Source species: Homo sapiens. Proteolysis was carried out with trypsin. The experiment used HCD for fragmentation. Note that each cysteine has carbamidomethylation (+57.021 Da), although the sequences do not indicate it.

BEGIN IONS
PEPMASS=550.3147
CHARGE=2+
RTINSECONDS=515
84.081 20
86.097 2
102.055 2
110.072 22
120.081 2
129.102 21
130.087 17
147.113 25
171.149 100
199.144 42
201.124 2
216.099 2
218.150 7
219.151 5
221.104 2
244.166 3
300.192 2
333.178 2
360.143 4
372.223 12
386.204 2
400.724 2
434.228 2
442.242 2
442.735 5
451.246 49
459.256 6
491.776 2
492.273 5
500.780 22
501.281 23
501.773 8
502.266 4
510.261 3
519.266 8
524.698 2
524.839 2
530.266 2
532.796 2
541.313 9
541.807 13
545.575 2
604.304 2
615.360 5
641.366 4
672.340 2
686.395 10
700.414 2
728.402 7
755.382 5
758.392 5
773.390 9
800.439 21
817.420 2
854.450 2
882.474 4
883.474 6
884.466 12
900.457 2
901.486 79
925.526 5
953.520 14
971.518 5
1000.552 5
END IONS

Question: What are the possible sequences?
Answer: VVTNARSPGAK (confidence 99%)

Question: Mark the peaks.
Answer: 171.149 -> a2+, 901.486 -> y9+, 451.246 -> y9++, 199.144 -> b2+, 147.113 -> y1+, 501.281 -> y10++ isotope, 500.780 -> y10++, 129.102 -> y1-H2O+, 800.439 -> y8+, 84.081 -> imm. K-NH3, 130.087 -> y1-NH3+, 953.520 -> b10+, 541.807 -> parent-NH3++, 372.223 -> y4+, 884.466 -> y9-NH3+, 686.395 -> y7+, 541.313 -> parent-H2O++, 728.402 -> b7+, 218.150 -> y2+, 883.474 -> y9-H2O+, 459.256 -> y5+, 615.360 -> y6+, 1000.552 -> y10+, 925.526 -> a10+, 442.735 -> y9-NH3++, 882.474 -> b9+, 641.366 -> b6+, 300.192 -> b3+, 442.242 -> y9-H2O++, 216.099 -> internal TN, 491.776 -> y10-H2O++, 201.124 -> y2-NH3+, 386.204 -> internal VTNA, 400.724 -> y8++, 700.414 -> a7+

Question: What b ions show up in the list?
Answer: b2, b3, b6, b7, b9 and b10.